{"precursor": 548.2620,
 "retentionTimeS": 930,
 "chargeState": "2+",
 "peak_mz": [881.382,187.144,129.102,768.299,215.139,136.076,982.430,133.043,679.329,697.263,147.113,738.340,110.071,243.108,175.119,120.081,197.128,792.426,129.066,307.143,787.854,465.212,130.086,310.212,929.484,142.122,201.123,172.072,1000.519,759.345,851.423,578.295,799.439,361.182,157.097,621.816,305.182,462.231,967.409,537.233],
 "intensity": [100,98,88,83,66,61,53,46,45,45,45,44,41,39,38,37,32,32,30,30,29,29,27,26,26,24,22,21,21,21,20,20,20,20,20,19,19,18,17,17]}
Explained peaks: 147.113 y1, 307.143 y2, 537.233 y4, 697.263 y5, 768.299 y6, 881.382 y7, 982.430 y8, 215.139 b2, 129.102 y1-H2O, 130.086 y1-NH3, 197.128 b2-H2O, 310.212 b3-H2O, 187.144 a2, 133.043 Imm-C(cam)
Rank 1: ITLAC(cam)TEC(cam)K
Certainty: 0.99
PTMs: carbamidomethylation on C5 and carbamidomethylation on C8
Elemental formula: C44H78N12O16S2
Monoisotopic mass: 1094.5100 Da
Error: -0.5 ppm
Cleavages seen: 7 of 8
Observed mass: 1094.509 Da
Probable co-eluting peptide: AGC(cam)DNQAHTLLC(cam)GTK/3 at m/z 549.25, with 129.066 b2, 305.182 y3, 465.212 y4, 578.295 y5, 792.426 y7, 929.484 y8, 1000.519 y9

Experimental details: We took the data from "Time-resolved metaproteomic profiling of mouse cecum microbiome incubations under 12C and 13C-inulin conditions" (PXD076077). The peptides result from digestion with trypsin. Instrument and fragmentation method: Orbitrap Fusion, HCD.